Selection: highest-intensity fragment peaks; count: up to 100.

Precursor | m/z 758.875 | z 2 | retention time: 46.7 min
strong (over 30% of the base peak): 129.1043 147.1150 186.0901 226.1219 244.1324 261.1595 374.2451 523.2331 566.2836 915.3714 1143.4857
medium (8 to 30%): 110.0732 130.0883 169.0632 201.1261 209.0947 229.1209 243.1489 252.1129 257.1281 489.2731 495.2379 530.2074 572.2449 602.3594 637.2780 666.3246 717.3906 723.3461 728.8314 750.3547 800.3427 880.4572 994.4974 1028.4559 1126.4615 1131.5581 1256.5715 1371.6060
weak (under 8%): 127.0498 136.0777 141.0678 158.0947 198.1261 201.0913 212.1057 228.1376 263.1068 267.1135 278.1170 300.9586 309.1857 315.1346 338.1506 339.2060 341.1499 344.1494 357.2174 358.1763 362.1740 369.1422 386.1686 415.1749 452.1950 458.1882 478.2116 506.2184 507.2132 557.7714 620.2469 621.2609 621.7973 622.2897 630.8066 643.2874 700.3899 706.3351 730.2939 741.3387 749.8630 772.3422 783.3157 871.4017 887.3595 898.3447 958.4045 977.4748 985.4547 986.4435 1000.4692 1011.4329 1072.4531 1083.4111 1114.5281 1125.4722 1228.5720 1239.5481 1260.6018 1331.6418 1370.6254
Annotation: y1 = 147.1150, y2 = 261.1595, y3 = 374.2451, y4 = 489.2731, y5 = 602.3594, y6 = 717.3906, y7 = 880.4572, y8 = 994.4974, y9 = 1131.5581, y9++ = 566.2836, y10 = 1260.6018, y10++ = 630.8066, y11 = 1331.6418, y11++ = 666.3246, y12++ = 723.3461, b2 = 186.0901, b3 = 257.1281, b4 = 386.1686, b5 = 523.2331, b6 = 637.2780, b7 = 800.3427, b8 = 915.3714, b8++ = 458.1882, b9 = 1028.4559, b10 = 1143.4857, b10++ = 572.2449, b11 = 1256.5715, b12 = 1370.6254, y1-H2O = 129.1043, y1-NH3 = 130.0883, y2-H2O = 243.1489, y2-NH3 = 244.1324, y3-NH3 = 357.2174, y8-NH3 = 977.4748, y9-NH3 = 1114.5281, y9-NH3++ = 557.7714, y10-H2O++ = 621.7973, y10-NH3++ = 622.2897, b2-NH3 = 169.0632, b4-NH3 = 369.1422, b6-NH3 = 620.2469, b7-NH3 = 783.3157, b8-NH3 = 898.3447, b9-NH3 = 1011.4329, b9-NH3++ = 506.2184, b10-H2O = 1125.4722, b10-NH3 = 1126.4615, b11-NH3 = 1239.5481, a2 = 158.0947, a4 = 358.1763, a5 = 495.2379, a11 = 1228.5720, parent-H2O++ = 749.8630, parent-NH3++ = 750.3547, internal-AE = 201.0913, internal-DL-CO = 201.1261, internal-IN = 228.1376, internal-DL = 229.1209, internal-HN = 252.1129, internal-EH = 267.1135, internal-NY = 278.1170, internal-NAE = 315.1346, internal-AEH = 338.1506, internal-DLD = 344.1494, internal-HNY = 415.1749, internal-NAEH = 452.1950, internal-YDLD = 507.2132, internal-HNYD = 530.2074, immonium H = 110.0732, immonium Y = 136.0777
Leading candidate: ANAEHNYDLDINK (90%)
Molecular formula: C64H97N19O24 | Calculated mass: 1515.6954 Da | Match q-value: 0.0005 | Source protein: Large ribosomal subunit protein uL22 (rplV, A0A1D2LCI4) | Position in protein: 60-72 | Organism: Brochothrix thermosphacta | Cleavage: one end was not made by the enzyme

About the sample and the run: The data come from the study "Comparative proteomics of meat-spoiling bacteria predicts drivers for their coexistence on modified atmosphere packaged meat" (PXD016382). Sample details: material: bacterial cells; medium: meat simulation medium; time: exponential growth phase. Digestion: trypsin. The measurements used Q Exactive HF-X as the mass spectrometer and HCD for fragmentation.